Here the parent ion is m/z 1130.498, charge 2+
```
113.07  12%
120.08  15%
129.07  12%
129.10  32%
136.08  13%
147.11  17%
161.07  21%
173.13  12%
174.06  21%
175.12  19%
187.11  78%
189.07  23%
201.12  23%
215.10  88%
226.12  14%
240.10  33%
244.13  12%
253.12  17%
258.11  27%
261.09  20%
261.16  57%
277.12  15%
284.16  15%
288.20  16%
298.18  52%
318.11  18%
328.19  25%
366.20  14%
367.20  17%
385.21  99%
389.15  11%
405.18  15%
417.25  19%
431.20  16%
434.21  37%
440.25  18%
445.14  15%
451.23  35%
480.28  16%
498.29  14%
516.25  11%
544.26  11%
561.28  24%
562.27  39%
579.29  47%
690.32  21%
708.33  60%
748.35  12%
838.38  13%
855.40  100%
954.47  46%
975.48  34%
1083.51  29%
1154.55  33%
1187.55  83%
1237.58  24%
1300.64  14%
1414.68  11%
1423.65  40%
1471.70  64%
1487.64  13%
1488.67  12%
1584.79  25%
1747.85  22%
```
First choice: DVLGMEQGEM(+15.99)AEVFEQW(+3.99)NK
Confidence: 90%
Close rivals: -
Mods: oxidation on M10 and oxidation to kynurenine on W17
Intensity explained: 66%
Measured neutral mass: 2258.981 Da
Peaks accounted for:
```
113.07  12% <unassigned>
120.08  15% <imm. F>
129.07  12% <unassigned>
129.10  32% <y1-18>
136.08  13% <unassigned>
147.11  17% <y1>
161.07  21% <internal-GM-28>
173.13  12% <unassigned>
174.06  21% <unassigned>
175.12  19% <unassigned>
187.11  78% <a2>
189.07  23% <internal-GM>
201.12  23% <unassigned>
215.10  88% <b2>
226.12  14% <unassigned>
240.10  33% <internal-EQ-18>
244.13  12% <y2-17>
253.12  17% <unassigned>
258.11  27% <internal-EQ>
261.09  20% <internal-ME>
261.16  57% <y2>
277.12  15% <internal-FE>
284.16  15% <unassigned>
288.20  16% <unassigned>
298.18  52% <unassigned>
318.11  18% <internal-GME>
328.19  25% <b3>
366.20  14% <unassigned>
367.20  17% <b4-18>
385.21  99% <b4>
389.15  11% <internal-MEQ>
405.18  15% <unassigned>
417.25  19% <unassigned>
431.20  16% <internal-LGME>
434.21  37% <y3-17>
440.25  18% <unassigned>
445.14  15% <unassigned>
451.23  35% <y3>
480.28  16% <unassigned>
498.29  14% <unassigned>
516.25  11% <b5>
544.26  11% <unassigned>
561.28  24% <y4-18>
562.27  39% <y4-17>
579.29  47% <y4>
690.32  21% <y5-18>
708.33  60% <y5>
748.35  12% <unassigned>
838.38  13% <y6-17>
855.40  100% <y6>
954.47  46% <y7>
975.48  34% <unassigned>
1083.51  29% <y8>
1154.55  33% <y9>
1187.55  83% <unassigned>
1237.58  24% <y10-64>
1300.64  14% <unassigned>
1414.68  11% <unassigned>
1423.65  40% <y12-64>
1471.70  64% <unassigned>
1487.64  13% <y12>
1488.67  12% <b14-64>
1584.79  25% <unassigned>
1747.85  22% <unassigned>
```

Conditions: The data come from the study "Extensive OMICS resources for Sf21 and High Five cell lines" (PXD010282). The study's record names Spodoptera frugiperda and Trichoplusia ni. Experimental condition: strain: Sf21; material: cells; extract: tryptic peptides, high pH reversed-phase prefractionated; method: MaxQuant Andromeda peak list, HCD FTMS. Enzymatic digestion was performed using trypsin. The software merged each recognised isotope cluster into one peak at charge 1.